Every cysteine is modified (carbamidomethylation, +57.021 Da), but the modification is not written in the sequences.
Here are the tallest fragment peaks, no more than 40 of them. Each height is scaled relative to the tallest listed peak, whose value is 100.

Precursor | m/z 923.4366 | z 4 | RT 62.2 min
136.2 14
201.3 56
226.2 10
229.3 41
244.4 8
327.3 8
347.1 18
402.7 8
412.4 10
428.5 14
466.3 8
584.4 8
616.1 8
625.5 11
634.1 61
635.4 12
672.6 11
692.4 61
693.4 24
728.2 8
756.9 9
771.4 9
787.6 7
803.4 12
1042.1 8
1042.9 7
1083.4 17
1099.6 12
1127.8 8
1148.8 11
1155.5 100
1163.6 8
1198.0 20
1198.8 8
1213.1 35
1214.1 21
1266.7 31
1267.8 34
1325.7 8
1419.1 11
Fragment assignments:
136.2,Y immonium
201.3,a2
229.3,b2
347.1,y5++
428.5,y6++
466.3,y3
634.1,y10++
692.4,y5
693.4,y5 M+1
771.4,b20+++
1099.6,b19++
1148.8,y29-H2O+++
1198.0,y30+++
1213.1,b21++
1266.7,y10
Best match: VEGGTWAVYERPNFSGHM(+15.99)YILPQGEYPEYQR isolated at M+1
Estimated confidence: 0.30
Other candidates: none found

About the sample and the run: Source species: Mus musculus. The study profiles the retinal proteome of three inherited retinal degeneration mouse models (rd10, RhoP23H/WT and Rpe65 knockout) against age- and sex-matched wild-type mice to find shared disease pathways and drug targets in retinitis pigmentosa. Cohorts were raised at two institutions and measured in three facilities with data-dependent or data-independent acquisition. The runs here are P23H heterozygous retinas from one data-dependent acquisition cohort. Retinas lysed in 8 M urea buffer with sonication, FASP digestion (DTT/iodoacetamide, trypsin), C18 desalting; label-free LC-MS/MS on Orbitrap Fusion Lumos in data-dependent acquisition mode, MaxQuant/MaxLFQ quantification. The proteins had been digested by trypsin. Peptides were fragmented with HCD and the spectra were recorded on Orbitrap Fusion Lumos. Fragments were measured at unit resolution, so match them within 0.5 m/z.